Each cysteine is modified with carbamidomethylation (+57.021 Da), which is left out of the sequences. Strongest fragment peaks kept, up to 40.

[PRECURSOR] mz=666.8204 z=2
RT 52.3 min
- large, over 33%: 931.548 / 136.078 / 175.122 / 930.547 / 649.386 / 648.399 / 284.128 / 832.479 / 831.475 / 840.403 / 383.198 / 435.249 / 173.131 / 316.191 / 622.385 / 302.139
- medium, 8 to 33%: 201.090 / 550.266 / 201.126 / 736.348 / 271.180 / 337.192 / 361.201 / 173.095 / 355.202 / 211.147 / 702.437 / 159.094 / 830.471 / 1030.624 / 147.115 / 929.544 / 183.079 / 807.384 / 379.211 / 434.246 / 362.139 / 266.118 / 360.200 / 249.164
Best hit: ESYLSEMAQFK
Match probability: 60%
Neutral mass: 1331.626 Da
What each peak is:
m/z 147.115: y1
m/z 840.403: y7
m/z 736.348: y6-NH3
m/z 550.266: y9-NH3 2+
m/z 362.139: b3-H2O
m/z 136.078: imm Y

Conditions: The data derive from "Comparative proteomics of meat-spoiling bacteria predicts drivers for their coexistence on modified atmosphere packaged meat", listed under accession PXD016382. Sample details: material: bacterial cells; medium: meat simulation medium; time: exponential growth phase. Enzymatic digestion was performed using trypsin. How were the spectra acquired? On Q Exactive HF-X, using HCD.